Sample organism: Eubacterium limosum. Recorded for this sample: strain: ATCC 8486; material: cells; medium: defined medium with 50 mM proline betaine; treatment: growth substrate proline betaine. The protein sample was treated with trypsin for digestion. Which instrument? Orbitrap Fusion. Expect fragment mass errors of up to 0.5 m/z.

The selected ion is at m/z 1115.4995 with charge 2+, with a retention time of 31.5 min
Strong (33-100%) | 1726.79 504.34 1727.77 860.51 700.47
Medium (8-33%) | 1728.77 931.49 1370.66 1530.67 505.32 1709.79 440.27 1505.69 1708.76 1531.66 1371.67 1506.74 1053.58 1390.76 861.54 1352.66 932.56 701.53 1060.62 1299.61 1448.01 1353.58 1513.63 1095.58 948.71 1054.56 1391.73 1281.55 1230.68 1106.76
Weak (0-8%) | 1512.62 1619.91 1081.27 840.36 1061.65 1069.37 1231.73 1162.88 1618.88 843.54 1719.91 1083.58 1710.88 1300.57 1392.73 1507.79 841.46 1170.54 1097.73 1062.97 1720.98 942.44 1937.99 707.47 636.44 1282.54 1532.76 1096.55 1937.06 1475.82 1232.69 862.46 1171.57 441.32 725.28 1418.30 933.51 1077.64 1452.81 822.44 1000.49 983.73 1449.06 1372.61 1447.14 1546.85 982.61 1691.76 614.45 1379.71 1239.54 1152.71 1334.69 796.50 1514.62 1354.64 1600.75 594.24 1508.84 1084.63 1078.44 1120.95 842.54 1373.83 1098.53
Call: MSEYTLDC(cam)LGEAC(cam)PVPLM(ox)K
How sure: 0.99
Modified residues: carbamidomethylation on C8, carbamidomethylation on C13 and oxidation on M18 | Calculated mass: 2228.9826 Da | Share of listed intensity explained: 77% | Bond coverage: 11 of 18 | Observed mass: 2228.984 Da | Order not fixed by the main ion series: M1-Y4, L9-G10, P14-V15, P16-L17, M18-K19
Assigned peaks:
y4+	504.34
y6+	700.47
y7+	860.51
y8+	931.49
y9+	1060.62
y11+	1230.68
y12+	1390.76
y13+	1505.69
y14+	1618.88
y15+	1719.91
b6+	725.28
b7+	840.36
b8+	1000.49
b10+	1170.54
b11+	1299.61
b12+	1370.66
b13+	1530.67
b15+	1726.79
b17+	1937.06
y7-NH3+	843.54
y14-H2O+	1600.75
b5-H2O+	594.24
b6-H2O+	707.47
b7-H2O+	822.44
b9-H2O+	1095.58
b11-H2O+	1281.55
b12-H2O+	1352.66
b13-H2O+	1512.62
b13-NH3+	1513.63
b15-H2O+	1708.76
parent-H2O++	1106.76
y4+ 13C	505.32
y6+ 13C	701.53
y7+ 13C	861.54
y8+ 13C	932.56
y9+ 13C	1061.65
b9-H2O+ 13C	1096.55
b10+ 13C	1171.57
y11+ 13C	1231.73
b11-H2O+ 13C	1282.54
b11+ 13C	1300.57
b12-H2O+ 13C	1353.58
b12+ 13C	1371.67
y12+ 13C	1391.73
y13+ 13C	1506.74
b13-NH3+ 13C	1514.62
b13+ 13C	1531.66
y14+ 13C	1619.91
b15-H2O+ 13C	1709.79
y15+ 13C	1720.98
b15+ 13C	1727.77
b17+ 13C	1937.99